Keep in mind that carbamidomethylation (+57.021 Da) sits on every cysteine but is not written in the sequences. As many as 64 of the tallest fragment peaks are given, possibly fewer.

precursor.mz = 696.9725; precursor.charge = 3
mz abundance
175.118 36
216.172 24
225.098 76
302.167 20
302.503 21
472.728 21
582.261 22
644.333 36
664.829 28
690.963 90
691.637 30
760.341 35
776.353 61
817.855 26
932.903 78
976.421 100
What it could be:
#1 HSTEDFANNEPEDRNSAR, fairly high, 90%
Mods: none
Molecular formula: C83H125N29O35
Calculated mass: 2087.8893 Da
Precursor error: +3.1 ppm
Bond coverage: 7 of 17
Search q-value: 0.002
Residues whose order the peaks leave open: T3-E4, F6-E10, P11-D13, R14-A17
What each peak is: 175.118 y1 | 302.167 y5++ | 472.728 y8++ | 760.341 y13++ | 817.855 y14++ | 932.903 y16++ | 976.421 y17++ | 225.098 b2 | 690.963 prec-H2O+++

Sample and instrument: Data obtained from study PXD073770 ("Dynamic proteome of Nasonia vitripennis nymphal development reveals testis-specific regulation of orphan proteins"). The sample comes from Nasonia vitripennis. The proteins had been digested by trypsin. The peptides were measured on Q Exactive HF.